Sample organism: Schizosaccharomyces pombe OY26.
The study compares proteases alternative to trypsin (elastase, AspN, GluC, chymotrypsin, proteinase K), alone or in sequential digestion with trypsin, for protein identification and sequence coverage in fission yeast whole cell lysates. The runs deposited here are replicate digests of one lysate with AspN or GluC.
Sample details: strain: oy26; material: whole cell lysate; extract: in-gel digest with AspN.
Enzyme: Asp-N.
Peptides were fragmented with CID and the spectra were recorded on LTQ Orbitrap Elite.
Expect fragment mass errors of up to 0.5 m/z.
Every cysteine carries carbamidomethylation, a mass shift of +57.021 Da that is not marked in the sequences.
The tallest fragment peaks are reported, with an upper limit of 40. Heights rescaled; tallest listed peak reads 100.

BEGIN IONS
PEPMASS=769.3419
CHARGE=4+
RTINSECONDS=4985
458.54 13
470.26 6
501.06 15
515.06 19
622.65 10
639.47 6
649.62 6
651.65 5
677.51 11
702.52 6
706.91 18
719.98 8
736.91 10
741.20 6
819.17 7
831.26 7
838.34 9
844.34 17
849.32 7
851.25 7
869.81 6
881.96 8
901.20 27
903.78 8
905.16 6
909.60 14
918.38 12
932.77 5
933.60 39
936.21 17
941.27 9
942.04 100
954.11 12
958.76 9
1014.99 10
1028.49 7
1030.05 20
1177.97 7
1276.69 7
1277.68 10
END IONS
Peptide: DHPPCEICNSPMNLVRHVSFVDCPGH (confidence 90%)
Modified residues: only the fixed ones
Calculated monoisotopic mass: 3073.3415 Da
Mass error: -1.0 ppm
Matched intensity: 11%
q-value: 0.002
Protein's organism: Schizosaccharomyces pombe
Explained peaks:
- 470.26: y4
- 918.38: y8
- 819.17: y14^2
- 622.65: y16^3 +PM
- 651.65: y17^3 +S
- 849.32: b7
- 719.98: b12^2 or b18^3